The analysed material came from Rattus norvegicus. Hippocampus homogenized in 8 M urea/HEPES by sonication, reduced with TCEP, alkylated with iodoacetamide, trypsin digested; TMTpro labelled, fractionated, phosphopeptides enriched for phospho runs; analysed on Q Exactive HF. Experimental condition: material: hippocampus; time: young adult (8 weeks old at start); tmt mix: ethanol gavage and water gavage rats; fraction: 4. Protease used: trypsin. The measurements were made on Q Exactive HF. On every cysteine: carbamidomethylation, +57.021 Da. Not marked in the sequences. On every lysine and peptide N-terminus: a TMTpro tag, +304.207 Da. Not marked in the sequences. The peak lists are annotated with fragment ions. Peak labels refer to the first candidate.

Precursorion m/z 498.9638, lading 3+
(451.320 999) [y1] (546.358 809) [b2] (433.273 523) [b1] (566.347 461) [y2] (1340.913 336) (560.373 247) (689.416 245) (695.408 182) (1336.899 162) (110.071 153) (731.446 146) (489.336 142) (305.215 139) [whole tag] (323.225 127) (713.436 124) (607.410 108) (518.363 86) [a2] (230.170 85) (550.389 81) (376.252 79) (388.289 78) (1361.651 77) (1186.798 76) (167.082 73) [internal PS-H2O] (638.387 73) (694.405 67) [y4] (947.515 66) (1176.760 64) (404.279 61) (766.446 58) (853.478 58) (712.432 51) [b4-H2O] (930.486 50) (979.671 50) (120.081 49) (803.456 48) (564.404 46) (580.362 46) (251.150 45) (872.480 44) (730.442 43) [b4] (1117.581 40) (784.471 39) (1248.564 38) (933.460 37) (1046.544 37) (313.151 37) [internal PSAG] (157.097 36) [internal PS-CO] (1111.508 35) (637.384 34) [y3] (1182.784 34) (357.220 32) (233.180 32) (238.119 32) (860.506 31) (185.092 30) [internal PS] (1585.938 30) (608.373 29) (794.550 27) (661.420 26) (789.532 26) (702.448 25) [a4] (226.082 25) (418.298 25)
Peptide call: QLPSAGADK (prob. 99%)
Modified residues: only the fixed ones | Formula: C53[13C]14H113N13[15N]4O20 | Calculated monoisotopic mass: 1493.8699 Da | Mass error: -0.2 ppm | From protein: Alpha-endosulfine (Ensa, P60841) | Protein positions: 81-89 | Observed mass: 1493.870 Da | Order not fixed by the main ion series: P3-S4